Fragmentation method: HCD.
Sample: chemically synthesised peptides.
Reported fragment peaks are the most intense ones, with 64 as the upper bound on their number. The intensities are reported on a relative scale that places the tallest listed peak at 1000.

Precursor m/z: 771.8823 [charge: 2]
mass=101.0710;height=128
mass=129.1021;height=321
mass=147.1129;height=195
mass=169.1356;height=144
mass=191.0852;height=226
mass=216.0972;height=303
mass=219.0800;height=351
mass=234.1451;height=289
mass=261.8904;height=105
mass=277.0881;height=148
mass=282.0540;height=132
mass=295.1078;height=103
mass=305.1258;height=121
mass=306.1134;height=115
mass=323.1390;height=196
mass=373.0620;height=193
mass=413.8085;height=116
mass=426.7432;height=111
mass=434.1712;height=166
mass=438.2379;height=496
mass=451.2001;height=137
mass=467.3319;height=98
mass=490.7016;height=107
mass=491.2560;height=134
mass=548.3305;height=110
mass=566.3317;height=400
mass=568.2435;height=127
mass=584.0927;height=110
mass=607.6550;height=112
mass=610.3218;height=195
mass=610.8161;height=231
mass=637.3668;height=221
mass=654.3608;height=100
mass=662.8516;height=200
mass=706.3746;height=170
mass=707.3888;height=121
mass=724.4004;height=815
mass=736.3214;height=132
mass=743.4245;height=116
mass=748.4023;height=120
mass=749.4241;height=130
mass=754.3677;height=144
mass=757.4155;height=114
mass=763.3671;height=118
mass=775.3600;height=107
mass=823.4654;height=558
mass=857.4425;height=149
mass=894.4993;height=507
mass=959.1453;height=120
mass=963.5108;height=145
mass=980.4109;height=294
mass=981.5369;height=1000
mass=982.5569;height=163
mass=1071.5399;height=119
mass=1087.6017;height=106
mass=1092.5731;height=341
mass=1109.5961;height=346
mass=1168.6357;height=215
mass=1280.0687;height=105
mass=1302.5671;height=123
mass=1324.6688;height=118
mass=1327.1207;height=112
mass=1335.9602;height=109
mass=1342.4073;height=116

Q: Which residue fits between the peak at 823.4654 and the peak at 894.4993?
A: Gap of 71.0339 observed, consistent with residue mass 71.0371 for alanine (A).

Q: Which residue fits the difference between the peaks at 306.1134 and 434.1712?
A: For a gap of 128.0578, the match is glutamine (Q), with residue mass 128.0586.

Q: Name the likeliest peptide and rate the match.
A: MSSQQSAVSAKGFSK (high, 99%)

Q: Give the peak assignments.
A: 101.0710 imm(Q); 129.1021 y1-H2O; 147.1129 y1; 191.0852 a2; 216.0972 internal SQ; 219.0800 b2; 234.1451 y2; 306.1134 b3; 434.1712 b4; 438.2379 y4; 566.3317 y5; 610.3218 y12-H2O 2+; 610.8161 y12-NH3 2+; 637.3668 y6; 662.8516 y13 2+; 724.4004 y7; 763.3671 parent-NH3 2+; 823.4654 y8; 894.4993 y9; 981.5369 y10; 1092.5731 y11-NH3; 1109.5961 y11

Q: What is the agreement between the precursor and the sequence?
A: Theory gives m/z 771.8827; the error is then -0.5 ppm.